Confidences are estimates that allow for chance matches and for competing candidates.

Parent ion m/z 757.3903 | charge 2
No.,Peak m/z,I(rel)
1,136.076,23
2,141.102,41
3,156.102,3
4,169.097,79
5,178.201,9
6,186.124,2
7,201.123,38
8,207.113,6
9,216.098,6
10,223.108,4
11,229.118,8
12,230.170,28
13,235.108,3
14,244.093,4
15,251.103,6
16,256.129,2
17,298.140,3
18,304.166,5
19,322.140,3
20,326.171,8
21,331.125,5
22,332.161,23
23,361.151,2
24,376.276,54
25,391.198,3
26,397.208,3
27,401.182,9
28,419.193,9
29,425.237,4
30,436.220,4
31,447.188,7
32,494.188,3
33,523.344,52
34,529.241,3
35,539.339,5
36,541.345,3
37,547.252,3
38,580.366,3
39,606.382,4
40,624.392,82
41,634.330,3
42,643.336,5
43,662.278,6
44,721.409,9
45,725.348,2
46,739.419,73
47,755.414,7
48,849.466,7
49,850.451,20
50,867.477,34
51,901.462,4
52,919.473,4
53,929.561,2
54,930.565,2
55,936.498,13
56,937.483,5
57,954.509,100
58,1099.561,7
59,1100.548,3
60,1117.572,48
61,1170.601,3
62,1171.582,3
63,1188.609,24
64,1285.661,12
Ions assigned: 136.076 [immonium Y], 141.102 [internal PA-CO], 169.097 [internal PA], 201.123 [a2], 207.113 [internal AY-CO], 216.098 [internal SQ], 223.108 [internal YS-CO], 229.118 [b2], 230.170 [intact tag], 235.108 [internal AY], 244.093 [internal QD], 251.103 [internal YS], 322.140 [internal AYS], 326.171 [b3], 331.125 [internal SQD], 332.161 [internal PAY], 376.276 [y1], 397.208 [b4], 419.193 [internal PAYS], 425.237 [y5-H2O^2], 494.188 [internal YSQD], 523.344 [y2], 547.252 [internal PAYSQ], 606.382 [y3-H2O], 624.392 [y3], 634.330 [y9-H2O^2], 643.336 [y9^2], 662.278 [internal PAYSQD], 721.409 [y4-H2O], 739.419 [y4], 849.466 [y5-H2O], 850.451 [y5-NH3], 867.477 [y5], 936.498 [y6-H2O], 937.483 [y6-NH3], 954.509 [y6], 1099.561 [y7-H2O], 1100.548 [y7-NH3], 1117.572 [y7], 1170.601 [y8-H2O], 1171.582 [y8-NH3], 1188.609 [y8], 1285.661 [y9]
Proposed peptide: DIPAYSQDTFK(+229.16)
P(correct): 99%
Modified residues: a TMT 6/10/11-plex tag on K11; Molecular formula: C66[13C]4H105N14[15N]O22; Monoisotopic mass: 1512.7663 Da; Explained intensity: 91%; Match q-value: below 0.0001; From protein: Dolichyl-diphosphooligosaccharide--protein glycosyltransferase subunit 1 (Rpn1, Q91YQ5); Location: 206-216; Measured neutral mass: 1512.766 Da; Order not shown by the fragments: D1-I2

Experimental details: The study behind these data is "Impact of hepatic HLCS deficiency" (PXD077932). Derived from Mus musculus. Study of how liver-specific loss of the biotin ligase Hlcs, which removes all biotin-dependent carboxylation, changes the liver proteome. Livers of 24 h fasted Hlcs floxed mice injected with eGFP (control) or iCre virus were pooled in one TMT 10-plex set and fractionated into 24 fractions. Digestion: trypsin. Instrument = Orbitrap Fusion Lumos; fragmentation = HCD.